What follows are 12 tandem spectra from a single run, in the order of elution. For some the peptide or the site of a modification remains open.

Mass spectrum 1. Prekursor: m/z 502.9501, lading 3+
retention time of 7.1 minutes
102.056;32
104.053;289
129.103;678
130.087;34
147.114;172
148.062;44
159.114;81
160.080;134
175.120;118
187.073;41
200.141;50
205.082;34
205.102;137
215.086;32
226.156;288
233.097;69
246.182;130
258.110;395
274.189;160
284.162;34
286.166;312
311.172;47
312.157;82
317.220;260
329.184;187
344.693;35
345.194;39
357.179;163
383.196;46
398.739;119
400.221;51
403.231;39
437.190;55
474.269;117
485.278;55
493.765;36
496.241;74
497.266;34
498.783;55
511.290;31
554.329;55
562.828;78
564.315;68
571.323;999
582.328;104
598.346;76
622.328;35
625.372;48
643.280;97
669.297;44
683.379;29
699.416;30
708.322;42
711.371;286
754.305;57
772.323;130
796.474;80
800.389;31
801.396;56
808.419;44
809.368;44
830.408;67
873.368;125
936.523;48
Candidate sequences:
1. ES[-18.0106]IAKAEPKPAEVR (prob. 45%)
2. E[-18.0106]SIAKAEPKPAEVR (prob. 40%)
The site of the modification is ambiguous.
Explained peaks under the best match:
a1	102.056
y1	175.120
internal-AK	200.141
internal-PK	226.156
y2	274.189
a3	284.162
y5^2	286.166
internal-KAE-H2O	311.172
b3	312.157
internal-KAE	329.184
b4	383.196
y7^2	398.739
internal-AKAE	400.221
y3	403.231
y4	474.269
y9^2	498.783
b5	511.290
a6	554.329
y10^2	562.828
b6-H2O	564.315
y5	571.323
b6	582.328
y11^2	598.346
a7	683.379
y6	699.416
b7	711.371
y7	796.474
b8	808.419
b9	936.523

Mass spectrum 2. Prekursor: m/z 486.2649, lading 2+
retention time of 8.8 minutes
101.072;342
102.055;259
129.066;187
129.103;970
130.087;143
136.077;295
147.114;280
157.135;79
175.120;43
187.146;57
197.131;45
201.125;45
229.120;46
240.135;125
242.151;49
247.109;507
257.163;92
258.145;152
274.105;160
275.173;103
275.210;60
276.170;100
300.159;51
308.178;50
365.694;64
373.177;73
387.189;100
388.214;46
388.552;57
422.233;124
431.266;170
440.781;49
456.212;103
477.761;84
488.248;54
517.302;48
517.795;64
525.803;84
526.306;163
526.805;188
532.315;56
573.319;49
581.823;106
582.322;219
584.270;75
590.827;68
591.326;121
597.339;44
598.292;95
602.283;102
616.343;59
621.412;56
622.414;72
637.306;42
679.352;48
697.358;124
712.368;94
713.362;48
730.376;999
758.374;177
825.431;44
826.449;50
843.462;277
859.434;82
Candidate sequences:
1. GALDT[-18.0106]TGVQK (prob. 75%)
2. GALDTT[-18.0106]GVQK (prob. 10%)
3. GALD[-18.0106]TTGVQK (prob. 5%)
The site of the modification is ambiguous.
Explained peaks under the best match:
a2	101.072
b2	129.066
y1-H2O	129.103
y1-NH3	130.087
y1	147.114
b3	242.151
y2-H2O	257.163
y2-NH3	258.145
y2	275.173
internal-ALD	300.159
y6^2	308.178
y7^2	365.694
y8^2	422.233
y4	431.266
y5	532.315
y6-H2O	597.339
b7	598.292
b8-H2O	679.352
b8	697.358
y7-H2O	712.368
y7	730.376
y8	843.462

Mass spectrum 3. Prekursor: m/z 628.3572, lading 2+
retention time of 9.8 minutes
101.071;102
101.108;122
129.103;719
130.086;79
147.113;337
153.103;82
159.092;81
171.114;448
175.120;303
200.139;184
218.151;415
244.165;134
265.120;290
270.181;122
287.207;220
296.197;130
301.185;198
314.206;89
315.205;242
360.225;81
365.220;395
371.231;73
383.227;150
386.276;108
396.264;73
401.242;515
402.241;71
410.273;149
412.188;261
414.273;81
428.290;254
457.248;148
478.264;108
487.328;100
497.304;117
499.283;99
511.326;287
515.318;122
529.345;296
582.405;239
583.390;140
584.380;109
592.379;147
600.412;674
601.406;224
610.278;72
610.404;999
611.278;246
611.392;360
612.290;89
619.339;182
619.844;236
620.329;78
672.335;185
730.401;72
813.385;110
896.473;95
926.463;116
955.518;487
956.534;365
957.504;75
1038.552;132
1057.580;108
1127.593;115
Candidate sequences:
1. KATPQAALDAAAK (prob. 99%)
Mass error: +5.3 ppm; Cleavage: one end was not made by the enzyme; Order not fixed by the main ion series: P4-Q5, A6-D9
Explained peaks:
imm(Q)	101.071
a1	101.108
y1-H2O	129.103
y1-NH3	130.086
y1	147.113
b2	200.139
y2	218.151
b3	301.185
y4	360.225
y5-H2O	457.248
y10^2	478.264
precursor-H2O^2	619.339
precursor-NH3^2	619.844
y8	730.401
b9	896.473
y10	955.518
b11	1038.552
y12	1127.593

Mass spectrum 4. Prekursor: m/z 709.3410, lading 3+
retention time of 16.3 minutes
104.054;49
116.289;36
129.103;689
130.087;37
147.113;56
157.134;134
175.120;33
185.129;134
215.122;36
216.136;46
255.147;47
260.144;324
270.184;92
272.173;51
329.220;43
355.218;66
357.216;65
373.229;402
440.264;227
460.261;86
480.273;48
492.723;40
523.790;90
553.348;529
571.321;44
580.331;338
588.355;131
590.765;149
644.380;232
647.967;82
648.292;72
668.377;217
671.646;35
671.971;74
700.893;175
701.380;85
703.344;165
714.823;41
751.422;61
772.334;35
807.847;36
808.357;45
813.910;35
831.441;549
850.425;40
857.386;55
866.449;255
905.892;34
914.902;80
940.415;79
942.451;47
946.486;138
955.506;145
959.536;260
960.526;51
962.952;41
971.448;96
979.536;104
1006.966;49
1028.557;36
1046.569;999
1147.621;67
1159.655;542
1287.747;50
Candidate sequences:
1. LALDVADNKSDPGEATTAATK with a calcium ion in place of two protons (+37.947 Da) (unlocalised) (prob. 40%)
2. anything else (prob. 60%)
Explained peaks:
y1-H2O	129.103
y1-NH3	130.087
y1	147.113
a2	157.134
b2	185.129
b11^2	590.765
y19^3	647.967
y20^3	671.646
precursor-H2O^3	703.344
y14^2	714.823
y15^2	772.334
y16^2	807.847
y17^2	857.386
y18-H2O^2	905.892
y18^2	914.902
y10	946.486
y19^2	971.448
y20^2	1006.966

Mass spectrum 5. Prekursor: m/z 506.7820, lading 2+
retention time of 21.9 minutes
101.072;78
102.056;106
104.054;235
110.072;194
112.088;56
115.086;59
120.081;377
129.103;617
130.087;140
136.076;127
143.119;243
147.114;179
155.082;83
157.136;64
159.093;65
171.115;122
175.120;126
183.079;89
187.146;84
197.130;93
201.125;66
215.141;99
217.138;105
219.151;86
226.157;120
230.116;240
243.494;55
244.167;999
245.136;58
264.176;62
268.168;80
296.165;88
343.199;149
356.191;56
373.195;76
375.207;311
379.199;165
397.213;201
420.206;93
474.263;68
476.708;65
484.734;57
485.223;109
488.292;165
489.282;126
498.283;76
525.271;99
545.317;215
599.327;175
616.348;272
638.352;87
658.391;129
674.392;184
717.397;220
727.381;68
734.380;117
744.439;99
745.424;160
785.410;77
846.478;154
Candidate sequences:
1. [-18.0106]-EALTQIMPK (prob. 75%)
2. anything else (prob. 25%)
Explained peaks:
imm(Q)	101.072
imm(E)	102.056
imm(M)	104.054
y1-H2O	129.103
y1-NH3	130.087
y1	147.114
a2	155.082
b2	183.079
internal-LT-CO	187.146
internal-LT-H2O	197.130
internal-LT	215.141
internal-IM-CO	217.138
y2-H2O	226.157
internal-TQ	230.116
y2	244.167
internal-IM	245.136
a3	268.168
b3	296.165
internal-LTQ	343.199
internal-QIM	373.195
y3	375.207
b4-H2O	379.199
b4	397.213
y4	488.292
b5	525.271
y5-NH3	599.327
y5	616.348
b6	638.352
y6	717.397

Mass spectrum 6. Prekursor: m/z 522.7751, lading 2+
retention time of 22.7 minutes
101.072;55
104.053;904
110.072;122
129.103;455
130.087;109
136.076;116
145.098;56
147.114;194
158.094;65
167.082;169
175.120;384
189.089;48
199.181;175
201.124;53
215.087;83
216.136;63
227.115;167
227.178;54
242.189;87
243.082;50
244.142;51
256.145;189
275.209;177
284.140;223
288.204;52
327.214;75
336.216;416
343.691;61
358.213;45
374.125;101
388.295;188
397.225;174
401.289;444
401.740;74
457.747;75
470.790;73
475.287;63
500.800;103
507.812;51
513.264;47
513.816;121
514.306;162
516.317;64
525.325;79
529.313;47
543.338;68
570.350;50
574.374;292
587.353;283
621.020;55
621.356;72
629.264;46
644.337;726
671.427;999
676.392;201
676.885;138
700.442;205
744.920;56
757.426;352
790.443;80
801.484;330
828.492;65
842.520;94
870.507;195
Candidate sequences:
1. [-18.0106]-EMMPWLKK (prob. 70%)
2. anything else (prob. 30%)
Explained peaks:
imm(M)	104.053
y1-H2O	129.103
y1-NH3	130.087
y1	147.114
a2	215.087
b2	243.082
y2	275.209
y5^2	336.216
b3	374.125
y3	388.295
internal-PWL	397.225
y6^2	401.740
internal-PWLK	525.325
y4	574.374
y5	671.427

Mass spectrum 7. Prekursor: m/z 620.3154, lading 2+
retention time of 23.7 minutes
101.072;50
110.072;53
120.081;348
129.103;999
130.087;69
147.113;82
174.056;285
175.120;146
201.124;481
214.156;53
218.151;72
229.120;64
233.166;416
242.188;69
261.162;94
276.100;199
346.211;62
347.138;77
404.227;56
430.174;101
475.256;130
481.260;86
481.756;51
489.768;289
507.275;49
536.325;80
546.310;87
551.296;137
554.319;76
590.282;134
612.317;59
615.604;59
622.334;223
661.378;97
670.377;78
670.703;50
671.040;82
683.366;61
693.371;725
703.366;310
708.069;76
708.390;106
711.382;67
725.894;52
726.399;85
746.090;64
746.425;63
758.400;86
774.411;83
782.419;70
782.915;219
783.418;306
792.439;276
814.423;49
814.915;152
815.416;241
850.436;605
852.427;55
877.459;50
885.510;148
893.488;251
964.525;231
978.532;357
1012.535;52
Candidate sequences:
1. GW[+31.9898]ATVAAFQTR (prob. 90%)
Mass error: +9.6 ppm; Order not fixed by the main ion series: G1-W2, Q9-T10
Explained peaks:
imm(Q)	101.072
imm(F)	120.081
y1	175.120
b2	276.100
b3	347.138
y3	404.227
b4-H2O	430.174
y4	551.296
y5	622.334
y6	693.371
y7	792.439
y8	893.488
y9	964.525

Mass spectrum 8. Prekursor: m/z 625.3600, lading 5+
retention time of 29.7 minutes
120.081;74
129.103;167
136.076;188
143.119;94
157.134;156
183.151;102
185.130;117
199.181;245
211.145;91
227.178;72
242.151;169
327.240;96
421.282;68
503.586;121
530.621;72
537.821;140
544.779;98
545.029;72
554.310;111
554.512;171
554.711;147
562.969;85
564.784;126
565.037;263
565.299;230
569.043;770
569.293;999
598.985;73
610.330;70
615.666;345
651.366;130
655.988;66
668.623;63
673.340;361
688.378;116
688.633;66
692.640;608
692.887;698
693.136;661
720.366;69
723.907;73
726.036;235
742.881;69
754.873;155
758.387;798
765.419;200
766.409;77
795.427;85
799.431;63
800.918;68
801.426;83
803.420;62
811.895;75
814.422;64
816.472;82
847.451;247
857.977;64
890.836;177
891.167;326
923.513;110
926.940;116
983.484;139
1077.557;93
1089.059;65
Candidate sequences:
1. ALGIPPEIRVPALTPLGYPNQERNPRPR at M+1 (prob. 45%)
2. anything else (prob. 55%)
Explained peaks:
imm(Y)	136.076
a2	157.134
b2	185.130
b3	242.151
y14^3	565.299
y15^3	598.985
y14^2	847.451
y23^3	890.836
y23^3 isotope	891.167

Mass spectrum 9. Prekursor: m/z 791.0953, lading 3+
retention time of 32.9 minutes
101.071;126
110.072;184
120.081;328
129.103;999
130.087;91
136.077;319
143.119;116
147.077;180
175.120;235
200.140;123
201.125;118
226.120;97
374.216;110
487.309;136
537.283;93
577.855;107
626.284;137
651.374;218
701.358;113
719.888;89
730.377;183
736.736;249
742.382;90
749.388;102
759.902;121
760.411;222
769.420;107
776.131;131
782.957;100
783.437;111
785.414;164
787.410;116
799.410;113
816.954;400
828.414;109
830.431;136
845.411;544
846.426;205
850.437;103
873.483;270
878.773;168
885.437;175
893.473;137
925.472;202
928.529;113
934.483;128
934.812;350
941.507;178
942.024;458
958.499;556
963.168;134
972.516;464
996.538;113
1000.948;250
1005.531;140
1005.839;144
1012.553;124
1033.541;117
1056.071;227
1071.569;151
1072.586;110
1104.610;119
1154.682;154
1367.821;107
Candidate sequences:
1. YPEVHIISGLSN[+0.9840]VSFGLPERR (prob. 70%)
2. anything else (prob. 30%)
Explained peaks:
imm(H)	110.072
imm(F)	120.081
imm(Y)	136.077
y1	175.120
b5	626.284
y20^3	736.736
b14^2	749.388
y14^2	760.411
precursor-NH3^3	785.414
y15^2	816.954
y16^2	873.483
y17^2	942.024
b9	996.538
y19^2	1056.071
y20^2	1104.610

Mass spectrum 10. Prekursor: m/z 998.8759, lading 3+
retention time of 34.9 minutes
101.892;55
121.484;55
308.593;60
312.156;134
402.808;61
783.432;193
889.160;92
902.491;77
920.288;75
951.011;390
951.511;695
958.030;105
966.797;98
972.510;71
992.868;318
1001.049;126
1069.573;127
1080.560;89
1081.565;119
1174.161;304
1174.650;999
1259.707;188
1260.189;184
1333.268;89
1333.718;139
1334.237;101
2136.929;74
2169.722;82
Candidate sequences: none found

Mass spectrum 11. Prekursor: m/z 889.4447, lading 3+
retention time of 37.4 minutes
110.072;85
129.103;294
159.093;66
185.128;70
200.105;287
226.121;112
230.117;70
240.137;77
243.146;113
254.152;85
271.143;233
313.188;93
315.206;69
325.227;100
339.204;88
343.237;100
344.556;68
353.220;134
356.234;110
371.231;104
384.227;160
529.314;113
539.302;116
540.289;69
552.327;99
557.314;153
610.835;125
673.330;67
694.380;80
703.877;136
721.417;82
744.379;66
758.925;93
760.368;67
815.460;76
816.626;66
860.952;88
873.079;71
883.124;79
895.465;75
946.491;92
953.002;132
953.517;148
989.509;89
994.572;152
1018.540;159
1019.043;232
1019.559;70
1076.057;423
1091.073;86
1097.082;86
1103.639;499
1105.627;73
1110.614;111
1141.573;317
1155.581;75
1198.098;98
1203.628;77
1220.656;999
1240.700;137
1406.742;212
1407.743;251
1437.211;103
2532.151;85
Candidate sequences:
1. AGAALMDMEFLQFHPTAIHLAGAPR at M+1 (prob. 85%)
2. anything else (prob. 15%)
Order not fixed by the main ion series: A1-A3, M8-F13, P15-I18, H19-R25
Explained peaks:
imm(H)	110.072
b3	200.105
internal-GAP	226.121
a4	243.146
b4	271.143
internal-GAAL	313.188
a5	356.234
b5	384.227
y11^2	552.327
y7	721.417
precursor-H2O^3	883.124
y18^2	1018.540
y18^2 isotope	1019.043
y19^2	1076.057
y11	1103.639
y20^2	1141.573
y12	1240.700

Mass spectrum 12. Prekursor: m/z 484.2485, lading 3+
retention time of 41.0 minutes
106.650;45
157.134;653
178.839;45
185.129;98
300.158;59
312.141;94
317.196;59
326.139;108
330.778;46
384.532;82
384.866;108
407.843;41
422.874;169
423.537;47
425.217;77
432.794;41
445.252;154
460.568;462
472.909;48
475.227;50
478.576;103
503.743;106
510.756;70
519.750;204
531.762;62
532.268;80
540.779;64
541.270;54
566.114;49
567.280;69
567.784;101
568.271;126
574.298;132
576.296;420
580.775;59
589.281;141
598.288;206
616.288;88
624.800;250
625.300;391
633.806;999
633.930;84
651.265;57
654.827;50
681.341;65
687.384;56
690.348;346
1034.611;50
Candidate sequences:
1. ALDIAEILEQARA, carrying a calcium ion in place of two protons (+37.947 Da) at an undetermined site (prob. 90%)
Explained peaks:
a2	157.134
b2	185.129
b3	300.158
y3	317.196
y10^3	384.532
y10^3 isotope	384.866
y11^3	422.874
y4	445.252
y12^3	460.568
y8-H2O^2	475.227
precursor-NH3^3	478.576
y9^2	519.750
y10-H2O^2	567.280
y10-NH3^2	567.784
y5	574.298
y10^2	576.296
y11-H2O^2	624.800
y11-NH3^2	625.300
y11^2	633.806
b6	651.265
b12^2	681.341
y6	687.384
y12^2	690.348

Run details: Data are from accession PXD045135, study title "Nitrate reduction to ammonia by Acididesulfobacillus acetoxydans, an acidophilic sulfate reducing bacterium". Sample organism: Acididesulfobacillus acetoxydans. Recorded for this sample: strain: DSM 29876; material: cells; medium: anoxic basal medium with glycerol and yeast extract; time: mid-exponential phase; treatment: sulfate as electron acceptor (20 mM sulfate). Proteins were proteolysed with trypsin. Spectra from Orbitrap Exploris 480, fragmentation method HCD.